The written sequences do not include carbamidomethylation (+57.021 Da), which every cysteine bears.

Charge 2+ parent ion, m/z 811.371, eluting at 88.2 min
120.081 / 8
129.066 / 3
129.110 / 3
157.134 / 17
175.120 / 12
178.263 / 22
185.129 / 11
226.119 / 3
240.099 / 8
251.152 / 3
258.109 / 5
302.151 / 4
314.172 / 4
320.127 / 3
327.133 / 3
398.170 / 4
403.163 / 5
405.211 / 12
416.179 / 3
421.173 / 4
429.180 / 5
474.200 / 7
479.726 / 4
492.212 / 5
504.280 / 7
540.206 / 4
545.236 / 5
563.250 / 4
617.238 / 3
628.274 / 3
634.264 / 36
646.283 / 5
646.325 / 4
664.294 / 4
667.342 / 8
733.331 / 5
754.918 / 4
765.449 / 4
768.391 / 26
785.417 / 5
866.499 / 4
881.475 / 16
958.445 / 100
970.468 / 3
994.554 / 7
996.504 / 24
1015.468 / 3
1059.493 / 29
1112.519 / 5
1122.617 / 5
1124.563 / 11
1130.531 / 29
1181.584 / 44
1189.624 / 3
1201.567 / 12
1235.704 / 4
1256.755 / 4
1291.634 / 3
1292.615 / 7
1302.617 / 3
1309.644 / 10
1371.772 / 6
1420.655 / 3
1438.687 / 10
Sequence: GDFTAATPQVPSCDR
Certainty: 0.99
Close rivals: none
Elemental formula: C67H104N20O25S; Matched intensity: 47%; Backbone bonds with an ion: 8 of 14; Source protein: Hypothetical conserved protein (RHE_PD00072, Q8KL03); Position in protein: 225-239; Neutral mass: 1620.727 Da; Residues the ladder does not order: G1-F3, P8-Q9, P11-D14
Assigned peaks:
175.120  y1
634.264  y5
733.331  y6
958.445  y8
479.726  y8^2
1059.493  y9
1130.531  y10
1201.567  y11
1302.617  y12
320.127  b3
421.173  b4
492.212  b5
563.250  b6
664.294  b7
617.238  y5-NH3
1112.519  y10-H2O
403.163  b4-H2O
474.200  b5-H2O
545.236  b6-H2O
646.283  b7-H2O
970.468  b10-H2O
226.119  PQ internal
120.081  imm(F)

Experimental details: The sample derives from Rhizobium etli CFN 42. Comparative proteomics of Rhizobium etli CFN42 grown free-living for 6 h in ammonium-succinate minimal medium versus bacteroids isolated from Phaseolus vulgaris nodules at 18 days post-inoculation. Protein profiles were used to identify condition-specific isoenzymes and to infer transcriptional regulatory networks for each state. Sample details: strain: CFN42; material: bacteroids from root nodules; setting: symbiosis with Phaseolus vulgaris; time: 18 days post-inoculation. Digestion enzyme: trypsin. The instrument in this experiment was LTQ; ions were fragmented by HCD.